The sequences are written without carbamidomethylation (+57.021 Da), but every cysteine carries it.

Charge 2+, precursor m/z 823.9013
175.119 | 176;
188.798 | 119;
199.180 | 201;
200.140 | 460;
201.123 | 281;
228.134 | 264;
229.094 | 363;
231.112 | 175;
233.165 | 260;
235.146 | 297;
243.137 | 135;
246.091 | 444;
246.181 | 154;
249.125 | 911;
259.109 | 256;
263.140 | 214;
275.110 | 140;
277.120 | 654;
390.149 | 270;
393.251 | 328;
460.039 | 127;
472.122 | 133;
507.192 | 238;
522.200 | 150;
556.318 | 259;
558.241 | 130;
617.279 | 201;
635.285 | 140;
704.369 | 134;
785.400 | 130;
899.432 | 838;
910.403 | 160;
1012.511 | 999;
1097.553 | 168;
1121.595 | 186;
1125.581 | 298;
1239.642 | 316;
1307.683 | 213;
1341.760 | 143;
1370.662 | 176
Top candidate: EFMNIINNDYFVK
ID confidence: secure
Monoisotopic mass: 1645.7810 Da
Error: +4.3 ppm
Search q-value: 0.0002
Precursor neutral mass: 1645.788 Da
Peak annotations: 200.140 = NI-CO internal, 228.134 = NI internal, 229.094 = NN internal, 246.091 = MN internal, 246.181 = y2, 249.125 = a2, 259.109 = b2-H2O, 277.120 = b2, 390.149 = b3-H2O, 393.251 = y3, 522.200 = b4, 556.318 = y4, 617.279 = b5-H2O, 635.285 = b5, 899.432 = y7, 1012.511 = y8, 1125.581 = y9, 1239.642 = y10, 1370.662 = y11

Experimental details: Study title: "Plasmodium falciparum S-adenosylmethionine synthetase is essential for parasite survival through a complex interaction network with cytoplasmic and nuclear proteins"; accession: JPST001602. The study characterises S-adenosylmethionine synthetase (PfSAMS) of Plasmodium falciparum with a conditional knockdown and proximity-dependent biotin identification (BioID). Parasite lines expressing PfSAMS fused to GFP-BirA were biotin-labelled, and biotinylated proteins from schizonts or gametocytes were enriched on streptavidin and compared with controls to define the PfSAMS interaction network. Experimental condition: organism: Plasmodium falciparum; strain: NF54; extract: streptavidin pull-down of biotinylated proteins; method: nanoLC-MS/MS Orbitrap Exploris 480 DDA positive mode. Proteolysis: trypsin. The method of fragmentation was HCD.